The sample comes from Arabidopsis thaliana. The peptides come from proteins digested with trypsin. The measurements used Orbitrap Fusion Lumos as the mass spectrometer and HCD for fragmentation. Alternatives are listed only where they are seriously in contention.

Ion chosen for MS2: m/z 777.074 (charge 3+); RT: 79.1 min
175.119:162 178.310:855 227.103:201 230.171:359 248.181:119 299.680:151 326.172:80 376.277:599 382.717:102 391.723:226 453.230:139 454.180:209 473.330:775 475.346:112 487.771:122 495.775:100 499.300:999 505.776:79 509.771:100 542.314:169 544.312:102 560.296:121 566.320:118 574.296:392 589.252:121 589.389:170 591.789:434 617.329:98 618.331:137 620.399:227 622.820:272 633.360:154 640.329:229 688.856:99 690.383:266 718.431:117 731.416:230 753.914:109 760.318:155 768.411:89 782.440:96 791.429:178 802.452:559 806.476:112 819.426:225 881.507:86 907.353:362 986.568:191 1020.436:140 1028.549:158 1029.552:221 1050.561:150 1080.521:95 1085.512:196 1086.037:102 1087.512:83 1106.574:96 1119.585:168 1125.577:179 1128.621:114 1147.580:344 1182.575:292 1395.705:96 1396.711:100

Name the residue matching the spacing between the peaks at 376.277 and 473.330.
Difference 97.053, in line with proline (P) (residue mass 97.053).

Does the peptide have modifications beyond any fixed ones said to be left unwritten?
Yes (a TMT 6/10/11-plex tag on the N-terminus, oxidation on M12 and a TMT 6/10/11-plex tag on K16).

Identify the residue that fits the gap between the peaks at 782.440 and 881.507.
The spacing of 99.067 matches valine (V), whose residue mass is 99.068.

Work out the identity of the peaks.
tag ion 230.171
y1 376.277
b5-H2O(2+) 382.717
b5(2+) 391.723
y2 473.330
b7(2+) 505.776
y3 620.399
b10(2+) 640.329
b11(2+) 688.856
b5 782.440
y4 806.476
b6 881.507
y6-CH4SO 986.568
y6 1050.561
b8 1125.577

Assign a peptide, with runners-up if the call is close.
1. (+229.16)-LTHNSVEDGPPM(+15.99)WFPK(+229.16), 99%